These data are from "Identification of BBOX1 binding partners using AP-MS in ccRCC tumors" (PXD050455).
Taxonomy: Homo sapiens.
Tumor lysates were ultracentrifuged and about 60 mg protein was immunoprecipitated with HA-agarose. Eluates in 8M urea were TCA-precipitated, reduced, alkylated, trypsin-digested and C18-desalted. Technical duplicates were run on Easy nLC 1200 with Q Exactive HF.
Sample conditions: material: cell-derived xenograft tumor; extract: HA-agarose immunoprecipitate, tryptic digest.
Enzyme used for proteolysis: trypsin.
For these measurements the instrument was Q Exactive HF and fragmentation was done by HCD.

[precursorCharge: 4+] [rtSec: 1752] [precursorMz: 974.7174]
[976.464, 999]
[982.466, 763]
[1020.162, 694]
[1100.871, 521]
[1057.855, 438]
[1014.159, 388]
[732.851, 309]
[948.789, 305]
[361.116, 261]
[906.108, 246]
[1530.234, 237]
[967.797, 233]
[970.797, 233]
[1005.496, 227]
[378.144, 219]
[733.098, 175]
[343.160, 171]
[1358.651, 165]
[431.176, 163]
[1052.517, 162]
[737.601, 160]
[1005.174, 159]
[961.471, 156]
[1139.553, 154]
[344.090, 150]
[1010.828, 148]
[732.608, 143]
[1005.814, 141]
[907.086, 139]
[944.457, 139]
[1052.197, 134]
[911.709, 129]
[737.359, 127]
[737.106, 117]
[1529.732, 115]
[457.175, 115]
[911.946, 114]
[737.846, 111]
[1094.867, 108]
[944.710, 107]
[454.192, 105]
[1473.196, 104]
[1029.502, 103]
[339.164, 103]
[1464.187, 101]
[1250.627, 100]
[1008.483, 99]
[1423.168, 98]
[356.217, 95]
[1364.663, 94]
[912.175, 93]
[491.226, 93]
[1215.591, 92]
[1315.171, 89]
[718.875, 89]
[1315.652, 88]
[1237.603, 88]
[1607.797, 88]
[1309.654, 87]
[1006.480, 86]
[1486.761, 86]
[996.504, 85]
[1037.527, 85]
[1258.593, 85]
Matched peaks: 378.144 y3 | 491.226 y4 | 944.457 y15 2+ | 431.176 b4 | 1029.502 b9 | 1237.603 b11 | 718.875 b13 2+ | 961.471 b17 2+ | 361.116 y3-NH3
Possible identities:
1. SIDDLEEKVAHAKEENLSMH(cam)QMLDQTLLELNNM | outside chance, 10%
2. SIDDLEEKVAHAKEENLSMHQM(cam)LDQTLLELNNM | outside chance, 10%
3. SIDDLEEKVAHAKEENLSM(cam)HQMLDQTLLELNNM | outside chance, 5%
4. SIDDLEEKVAHAKEENLSMHQMLDQTLLE(cam)LNNM | outside chance, 5%
Too few site-determining ions to place the modification firmly.